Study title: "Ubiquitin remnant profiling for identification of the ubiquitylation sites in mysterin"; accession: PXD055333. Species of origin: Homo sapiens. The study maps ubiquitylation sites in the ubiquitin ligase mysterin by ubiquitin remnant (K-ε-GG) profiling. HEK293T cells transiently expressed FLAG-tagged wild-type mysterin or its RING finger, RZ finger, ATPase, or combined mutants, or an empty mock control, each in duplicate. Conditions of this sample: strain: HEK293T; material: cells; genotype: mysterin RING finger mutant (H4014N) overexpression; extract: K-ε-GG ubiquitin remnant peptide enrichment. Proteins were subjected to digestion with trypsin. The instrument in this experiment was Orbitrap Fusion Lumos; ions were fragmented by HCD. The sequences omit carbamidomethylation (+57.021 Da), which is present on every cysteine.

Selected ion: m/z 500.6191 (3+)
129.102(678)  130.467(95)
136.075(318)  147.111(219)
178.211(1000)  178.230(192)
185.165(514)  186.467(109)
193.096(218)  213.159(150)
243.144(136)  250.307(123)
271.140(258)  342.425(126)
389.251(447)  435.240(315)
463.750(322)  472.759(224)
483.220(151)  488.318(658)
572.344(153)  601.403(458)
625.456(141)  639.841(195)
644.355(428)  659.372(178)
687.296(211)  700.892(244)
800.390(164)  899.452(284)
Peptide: VLKEEGNELVK(+114.04)K
Estimated probability: 0.98
Elemental formula: C65H114N18O22
Monoisotopic mass: 1498.8355 Da
Mass error: -0.0 ppm
Matched intensity: 47%
From protein: Mitochondrial import receptor subunit TOM34 (TOMM34, Q15785)
Taxon: Homo sapiens
Observed mass: 1498.835 Da
Annotation:
ion	m/z
y1-H2O	129.102
y3	488.318
a2	185.165
y4	601.403
y2	389.251
y10^2	644.355
b8	899.452
y11^2	700.892
y1	147.111
b2	213.159